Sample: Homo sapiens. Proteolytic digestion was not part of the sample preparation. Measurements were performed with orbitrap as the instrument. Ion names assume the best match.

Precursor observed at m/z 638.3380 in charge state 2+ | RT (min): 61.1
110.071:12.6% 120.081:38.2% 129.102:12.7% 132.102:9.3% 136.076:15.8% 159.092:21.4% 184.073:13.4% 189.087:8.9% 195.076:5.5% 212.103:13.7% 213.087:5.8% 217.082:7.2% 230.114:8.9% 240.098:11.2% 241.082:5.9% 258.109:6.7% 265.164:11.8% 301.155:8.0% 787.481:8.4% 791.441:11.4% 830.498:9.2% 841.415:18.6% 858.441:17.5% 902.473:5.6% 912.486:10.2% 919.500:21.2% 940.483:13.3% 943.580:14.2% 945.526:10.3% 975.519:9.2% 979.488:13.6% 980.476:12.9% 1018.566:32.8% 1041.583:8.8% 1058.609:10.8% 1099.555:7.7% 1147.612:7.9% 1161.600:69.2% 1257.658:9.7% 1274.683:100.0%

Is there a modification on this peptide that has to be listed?
The answer is no.

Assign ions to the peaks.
{"120.081": "immonium F", "132.102": "y1", "230.114": "a2", "240.098": "b2-H2O", "241.082": "b2-NH3", "258.109": "b2", "791.441": "y6", "902.473": "y7-NH3", "919.500": "y7", "979.488": "b8-H2O", "980.476": "b8-NH3", "1018.566": "y8", "1147.612": "y9"}

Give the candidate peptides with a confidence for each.
1. QEVQERLNFL, 99%
Likely co-fragmented peptide: SEDRTIRVWL [z=2] - b2 217.082, y6 787.481, b7 858.441, y7 943.580, y8 1058.609